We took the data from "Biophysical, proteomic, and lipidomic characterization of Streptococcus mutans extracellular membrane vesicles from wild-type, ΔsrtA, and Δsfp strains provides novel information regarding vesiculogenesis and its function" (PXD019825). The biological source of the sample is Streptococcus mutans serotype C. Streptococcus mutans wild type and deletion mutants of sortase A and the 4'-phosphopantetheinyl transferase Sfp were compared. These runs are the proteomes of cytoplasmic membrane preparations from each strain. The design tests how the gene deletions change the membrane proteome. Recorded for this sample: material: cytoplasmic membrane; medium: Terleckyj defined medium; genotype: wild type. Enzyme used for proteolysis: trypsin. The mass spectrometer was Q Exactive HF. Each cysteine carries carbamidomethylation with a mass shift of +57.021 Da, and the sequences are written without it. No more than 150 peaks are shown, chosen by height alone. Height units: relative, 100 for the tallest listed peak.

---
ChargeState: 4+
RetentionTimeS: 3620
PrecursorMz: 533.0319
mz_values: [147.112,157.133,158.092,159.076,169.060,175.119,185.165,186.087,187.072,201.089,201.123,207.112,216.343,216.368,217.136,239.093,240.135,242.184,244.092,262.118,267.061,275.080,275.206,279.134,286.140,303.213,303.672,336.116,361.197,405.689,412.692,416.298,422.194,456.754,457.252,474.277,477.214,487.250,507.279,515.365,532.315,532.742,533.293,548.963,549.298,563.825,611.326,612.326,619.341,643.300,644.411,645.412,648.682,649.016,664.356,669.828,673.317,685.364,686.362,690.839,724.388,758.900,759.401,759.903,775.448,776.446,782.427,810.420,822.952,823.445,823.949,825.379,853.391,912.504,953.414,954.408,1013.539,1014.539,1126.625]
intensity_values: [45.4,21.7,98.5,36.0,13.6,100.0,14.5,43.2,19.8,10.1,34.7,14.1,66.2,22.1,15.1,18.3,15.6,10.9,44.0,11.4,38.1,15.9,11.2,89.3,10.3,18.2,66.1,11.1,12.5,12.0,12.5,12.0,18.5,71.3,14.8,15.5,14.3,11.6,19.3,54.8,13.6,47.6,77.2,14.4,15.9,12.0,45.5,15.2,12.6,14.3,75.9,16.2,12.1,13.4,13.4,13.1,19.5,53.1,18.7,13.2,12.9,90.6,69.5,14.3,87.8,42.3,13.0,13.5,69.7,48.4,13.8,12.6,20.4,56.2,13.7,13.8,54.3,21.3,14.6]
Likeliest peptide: NADAIKFNELTHMEVLKR
Probability correct: 90%
Modified residues: none
Chemical formula: C93H153N27O28S
Monoisotopic mass: 2128.1099 Da
Bond coverage: 13 of 17
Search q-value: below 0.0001
Protein match: Uridylate kinase (pyrH, Q8DSY1)
Precursor neutral mass: 2128.098 Da
Residues the ladder does not order: N1-A2, D3-I5, N8-E9
Labelled peaks:
158.092: a2
159.076: internal AD-CO
169.060: b2-NH3
175.119: y1
186.087: b2
187.072: internal AD
242.184: internal IK
244.092: internal NE
262.118: internal FN
303.213: y2
416.298: y3
456.754: y7++
457.252: y7++ isotope
507.279: y8++
515.365: y4
548.963: y13+++
549.298: y13+++ isotope
563.825: y9++
619.341: y10-H2O++
644.411: y5
645.412: y5 isotope
648.682: y16+++
649.016: y16+++ isotope
685.364: y11++
758.900: y12++
759.401: y12++ isotope
759.903: y12++ 2nd isotope
775.448: y6
776.446: y6 isotope
822.952: y13++
912.504: y7
1013.539: y8
1014.539: y8 isotope
1126.625: y9
Probable second peptide in the scan: FHHVSTDEVYGDLPLREDLPGHGEGPGEK [z=6] - y1 147.112, b3 422.194, y5 487.250, y7 673.317, b8 953.414